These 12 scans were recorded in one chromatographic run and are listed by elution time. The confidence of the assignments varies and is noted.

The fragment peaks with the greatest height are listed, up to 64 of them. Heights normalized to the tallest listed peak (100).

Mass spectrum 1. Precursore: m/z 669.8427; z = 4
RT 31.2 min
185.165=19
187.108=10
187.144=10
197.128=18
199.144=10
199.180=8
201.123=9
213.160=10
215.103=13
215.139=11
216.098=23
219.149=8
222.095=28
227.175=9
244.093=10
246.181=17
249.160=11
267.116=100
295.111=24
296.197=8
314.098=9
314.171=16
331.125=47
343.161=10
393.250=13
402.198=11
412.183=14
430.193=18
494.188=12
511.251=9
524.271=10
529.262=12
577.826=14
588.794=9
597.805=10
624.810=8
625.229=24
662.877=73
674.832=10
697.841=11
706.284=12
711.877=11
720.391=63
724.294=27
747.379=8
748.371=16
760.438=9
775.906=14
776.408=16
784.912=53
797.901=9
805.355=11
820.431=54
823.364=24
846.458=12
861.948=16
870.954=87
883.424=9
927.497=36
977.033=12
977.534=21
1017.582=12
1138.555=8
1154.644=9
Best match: no confident match
Neutral mass: 2675.342 Da

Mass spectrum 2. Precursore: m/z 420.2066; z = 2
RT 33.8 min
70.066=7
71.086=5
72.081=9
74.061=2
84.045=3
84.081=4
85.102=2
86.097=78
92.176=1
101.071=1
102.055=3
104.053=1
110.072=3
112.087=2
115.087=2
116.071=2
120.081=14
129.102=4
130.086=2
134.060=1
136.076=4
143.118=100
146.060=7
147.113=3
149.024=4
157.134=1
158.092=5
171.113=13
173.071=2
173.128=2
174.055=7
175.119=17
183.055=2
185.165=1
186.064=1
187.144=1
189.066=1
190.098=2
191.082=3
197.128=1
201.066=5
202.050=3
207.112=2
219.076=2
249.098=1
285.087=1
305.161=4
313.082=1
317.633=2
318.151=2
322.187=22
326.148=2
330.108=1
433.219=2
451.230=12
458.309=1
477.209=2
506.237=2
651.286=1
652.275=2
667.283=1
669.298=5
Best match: unassigned
Neutral mass: 838.399 Da

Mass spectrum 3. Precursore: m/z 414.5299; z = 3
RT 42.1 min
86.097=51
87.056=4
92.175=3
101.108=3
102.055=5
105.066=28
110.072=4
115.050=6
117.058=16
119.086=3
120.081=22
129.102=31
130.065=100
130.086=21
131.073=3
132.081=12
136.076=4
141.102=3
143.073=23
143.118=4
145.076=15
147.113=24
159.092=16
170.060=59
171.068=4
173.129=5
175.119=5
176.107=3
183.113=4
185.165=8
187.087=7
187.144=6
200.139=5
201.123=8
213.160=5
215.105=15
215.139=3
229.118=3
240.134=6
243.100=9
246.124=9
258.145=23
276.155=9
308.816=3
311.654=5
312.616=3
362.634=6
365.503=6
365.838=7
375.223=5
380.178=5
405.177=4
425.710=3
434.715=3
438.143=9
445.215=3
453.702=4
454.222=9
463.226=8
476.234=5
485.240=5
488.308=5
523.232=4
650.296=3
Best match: no confident match
Neutral mass: 1240.568 Da

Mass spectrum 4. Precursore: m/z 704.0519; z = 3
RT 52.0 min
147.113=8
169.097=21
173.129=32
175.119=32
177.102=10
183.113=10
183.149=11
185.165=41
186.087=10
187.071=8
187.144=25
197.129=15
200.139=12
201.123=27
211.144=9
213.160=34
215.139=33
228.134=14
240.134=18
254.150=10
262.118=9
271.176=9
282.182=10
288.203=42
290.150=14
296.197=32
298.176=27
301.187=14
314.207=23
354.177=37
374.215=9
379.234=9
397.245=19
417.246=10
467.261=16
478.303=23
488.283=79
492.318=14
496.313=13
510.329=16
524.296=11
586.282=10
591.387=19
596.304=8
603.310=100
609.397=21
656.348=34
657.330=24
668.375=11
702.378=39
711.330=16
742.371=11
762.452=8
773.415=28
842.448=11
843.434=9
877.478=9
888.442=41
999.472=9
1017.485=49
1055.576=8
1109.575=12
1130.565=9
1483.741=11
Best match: unidentified
Neutral mass: 2109.134 Da

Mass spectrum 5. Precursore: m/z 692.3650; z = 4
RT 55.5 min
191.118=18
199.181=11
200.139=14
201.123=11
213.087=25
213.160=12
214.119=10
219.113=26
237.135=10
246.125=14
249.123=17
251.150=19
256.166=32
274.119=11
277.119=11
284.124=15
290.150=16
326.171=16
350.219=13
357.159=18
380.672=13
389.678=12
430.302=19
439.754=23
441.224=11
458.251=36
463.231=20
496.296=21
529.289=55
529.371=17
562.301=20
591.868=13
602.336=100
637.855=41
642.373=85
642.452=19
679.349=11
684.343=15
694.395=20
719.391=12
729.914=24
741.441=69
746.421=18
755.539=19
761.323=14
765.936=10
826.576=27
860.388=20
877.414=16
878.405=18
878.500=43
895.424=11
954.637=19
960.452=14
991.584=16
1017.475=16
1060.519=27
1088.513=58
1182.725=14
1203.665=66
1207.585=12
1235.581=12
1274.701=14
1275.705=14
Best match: not identified
Neutral mass: 2765.431 Da
Part of the spectrum fits: GNDQIRFEGAFAALAPDLHVIAPWR (4+), giving y(3) 458.251, y(4) 529.289, y(5) 642.373, b(6) 684.343, y(6) 741.441, y(7) 878.500, b(8) 960.452, y(8) 991.584, b(9) 1017.475, b(10) 1088.513, y(10) 1203.665, b(11) 1235.581, y(11) 1274.701

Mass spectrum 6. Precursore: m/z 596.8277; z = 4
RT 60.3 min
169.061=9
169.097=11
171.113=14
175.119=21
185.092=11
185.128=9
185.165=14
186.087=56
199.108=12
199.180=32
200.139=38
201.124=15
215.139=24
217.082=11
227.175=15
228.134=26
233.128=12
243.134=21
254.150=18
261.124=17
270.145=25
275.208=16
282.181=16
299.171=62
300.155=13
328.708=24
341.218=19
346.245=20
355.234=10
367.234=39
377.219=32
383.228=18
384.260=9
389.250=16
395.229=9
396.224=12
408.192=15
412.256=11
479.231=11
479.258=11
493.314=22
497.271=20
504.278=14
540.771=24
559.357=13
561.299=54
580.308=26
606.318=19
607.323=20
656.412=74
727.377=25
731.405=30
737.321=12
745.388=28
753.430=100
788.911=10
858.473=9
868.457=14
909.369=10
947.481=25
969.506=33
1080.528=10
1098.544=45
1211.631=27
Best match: no confident match
Neutral mass: 2383.282 Da

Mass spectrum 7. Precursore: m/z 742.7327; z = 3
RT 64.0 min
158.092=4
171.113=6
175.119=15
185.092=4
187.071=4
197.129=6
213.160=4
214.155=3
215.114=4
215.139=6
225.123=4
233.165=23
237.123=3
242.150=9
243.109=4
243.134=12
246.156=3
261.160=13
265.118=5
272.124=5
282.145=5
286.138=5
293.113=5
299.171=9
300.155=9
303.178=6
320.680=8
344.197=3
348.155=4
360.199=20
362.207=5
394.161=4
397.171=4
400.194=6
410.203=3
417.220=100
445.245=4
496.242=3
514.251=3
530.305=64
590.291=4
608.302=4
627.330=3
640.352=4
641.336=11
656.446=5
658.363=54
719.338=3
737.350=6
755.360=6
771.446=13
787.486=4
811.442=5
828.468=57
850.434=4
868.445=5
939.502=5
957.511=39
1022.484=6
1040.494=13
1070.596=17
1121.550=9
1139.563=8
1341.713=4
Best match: IELDIEPTIDLNRVLGEMR
Estimated probability: 45%
Competing matches: another sequence or form (55%)
Neutral mass: 2225.176 Da
Fragment ions:
158.092=4 = y(1)-NH3
171.113=6 = ?
175.119=15 = y(1)
185.092=4 = ?
187.071=4 = ?
197.129=6 = ?
213.160=4 = ?
214.155=3 = ?
215.114=4 = ?
215.139=6 = a(2)
225.123=4 = b(2)-H2O
233.165=23 = ?
237.123=3 = ?
242.150=9 = ?
243.109=4 = ?
243.134=12 = b(2)
246.156=3 = ?
261.160=13 = ?
265.118=5 = ?
272.124=5 = ?
282.145=5 = internal-LGE-H2O
286.138=5 = ?
293.113=5 = ?
299.171=9 = ?
300.155=9 = internal-LGE
303.178=6 = ?
320.680=8 = ?
344.197=3 = ?
348.155=4 = ?
360.199=20 = ?
362.207=5 = ?
394.161=4 = ?
397.171=4 = ?
400.194=6 = ?
410.203=3 = ?
417.220=100 = ?
445.245=4 = ?
496.242=3 = ?
514.251=3 = ?
530.305=64 = ?
590.291=4 = ?
608.302=4 = ?
627.330=3 = ?
640.352=4 = ?
641.336=11 = ?
656.446=5 = ?
658.363=54 = y(11)++
719.338=3 = ?
737.350=6 = ?
755.360=6 = ?
771.446=13 = ?
787.486=4 = ?
811.442=5 = b(14)++
828.468=57 = ?
850.434=4 = ?
868.445=5 = ?
939.502=5 = ?
957.511=39 = ?
1022.484=6 = ?
1040.494=13 = ?
1070.596=17 = ?
1121.550=9 = ?
1139.563=8 = ?
1341.713=4 = ?

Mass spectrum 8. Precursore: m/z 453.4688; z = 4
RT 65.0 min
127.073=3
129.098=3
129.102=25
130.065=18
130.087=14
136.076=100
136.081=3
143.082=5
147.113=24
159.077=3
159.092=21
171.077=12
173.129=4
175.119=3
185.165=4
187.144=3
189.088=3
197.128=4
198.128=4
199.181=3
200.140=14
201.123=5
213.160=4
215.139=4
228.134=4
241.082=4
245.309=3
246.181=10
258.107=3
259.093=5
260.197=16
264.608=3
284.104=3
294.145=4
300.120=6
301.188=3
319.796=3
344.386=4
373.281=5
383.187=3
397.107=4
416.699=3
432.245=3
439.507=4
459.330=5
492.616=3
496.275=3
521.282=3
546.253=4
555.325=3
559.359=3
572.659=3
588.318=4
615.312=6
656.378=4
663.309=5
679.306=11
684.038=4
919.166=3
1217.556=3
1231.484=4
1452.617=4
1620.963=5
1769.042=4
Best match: no reliable match
Neutral mass: 1809.846 Da

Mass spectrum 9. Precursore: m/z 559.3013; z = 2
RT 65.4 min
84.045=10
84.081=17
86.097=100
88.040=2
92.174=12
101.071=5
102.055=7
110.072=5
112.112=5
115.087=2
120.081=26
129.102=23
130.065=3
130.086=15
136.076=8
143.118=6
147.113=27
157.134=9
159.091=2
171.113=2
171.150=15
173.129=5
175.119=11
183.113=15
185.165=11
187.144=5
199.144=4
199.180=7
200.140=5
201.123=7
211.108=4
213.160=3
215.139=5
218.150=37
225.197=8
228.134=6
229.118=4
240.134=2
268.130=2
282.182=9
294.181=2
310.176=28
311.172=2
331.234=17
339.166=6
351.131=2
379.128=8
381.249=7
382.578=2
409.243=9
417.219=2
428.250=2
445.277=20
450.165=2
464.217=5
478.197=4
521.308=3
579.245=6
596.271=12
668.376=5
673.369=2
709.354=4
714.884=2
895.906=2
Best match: none found
Neutral mass: 1116.588 Da

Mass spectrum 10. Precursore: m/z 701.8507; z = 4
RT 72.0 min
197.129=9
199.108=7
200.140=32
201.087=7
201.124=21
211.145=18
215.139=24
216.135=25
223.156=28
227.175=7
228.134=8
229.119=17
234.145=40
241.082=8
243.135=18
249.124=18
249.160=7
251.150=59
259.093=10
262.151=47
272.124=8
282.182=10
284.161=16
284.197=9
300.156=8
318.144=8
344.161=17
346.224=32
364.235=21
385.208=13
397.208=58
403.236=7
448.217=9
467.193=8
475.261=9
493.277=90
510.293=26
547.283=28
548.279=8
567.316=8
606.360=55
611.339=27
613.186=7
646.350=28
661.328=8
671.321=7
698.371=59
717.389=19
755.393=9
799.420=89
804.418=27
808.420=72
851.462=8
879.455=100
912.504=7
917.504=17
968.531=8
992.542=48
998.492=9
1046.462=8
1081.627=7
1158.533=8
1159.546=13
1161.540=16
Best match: not identified
Neutral mass: 2803.374 Da

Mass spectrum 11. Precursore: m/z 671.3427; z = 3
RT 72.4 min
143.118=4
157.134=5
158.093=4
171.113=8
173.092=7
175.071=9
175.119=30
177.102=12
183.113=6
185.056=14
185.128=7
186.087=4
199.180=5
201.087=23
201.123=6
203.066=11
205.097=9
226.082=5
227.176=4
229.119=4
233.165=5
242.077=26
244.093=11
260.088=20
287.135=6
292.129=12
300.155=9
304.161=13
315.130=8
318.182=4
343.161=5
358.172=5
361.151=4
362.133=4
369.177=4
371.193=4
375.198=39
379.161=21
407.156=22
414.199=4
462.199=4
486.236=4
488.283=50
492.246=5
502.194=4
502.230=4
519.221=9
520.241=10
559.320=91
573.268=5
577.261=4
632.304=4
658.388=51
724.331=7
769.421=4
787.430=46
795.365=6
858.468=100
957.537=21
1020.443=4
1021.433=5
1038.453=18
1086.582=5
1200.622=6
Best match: unidentified
Neutral mass: 2011.006 Da

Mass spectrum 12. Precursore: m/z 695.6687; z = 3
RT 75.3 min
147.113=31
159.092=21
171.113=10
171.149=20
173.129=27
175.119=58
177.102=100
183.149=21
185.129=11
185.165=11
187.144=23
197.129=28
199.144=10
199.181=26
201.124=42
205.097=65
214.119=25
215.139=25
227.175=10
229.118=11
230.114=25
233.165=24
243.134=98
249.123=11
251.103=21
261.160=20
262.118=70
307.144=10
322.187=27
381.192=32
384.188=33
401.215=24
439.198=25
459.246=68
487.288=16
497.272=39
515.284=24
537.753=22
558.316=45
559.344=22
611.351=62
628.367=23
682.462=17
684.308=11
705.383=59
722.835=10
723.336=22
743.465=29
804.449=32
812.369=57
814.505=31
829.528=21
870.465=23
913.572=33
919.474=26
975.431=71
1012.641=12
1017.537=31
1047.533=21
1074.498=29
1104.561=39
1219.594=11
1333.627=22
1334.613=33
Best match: not identified
Neutral mass: 2083.984 Da

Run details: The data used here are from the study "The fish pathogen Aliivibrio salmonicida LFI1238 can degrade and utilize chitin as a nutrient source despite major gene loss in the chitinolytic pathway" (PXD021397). Source organism: Aliivibrio salmonicida LFI1238. Sample conditions: strain: LFI1238; medium: minimal medium with 1% beta-chitin as sole carbon source; time: mid-exponential phase. Digestion protease: trypsin. Precursors were fragmented using HCD; instrument: Q Exactive.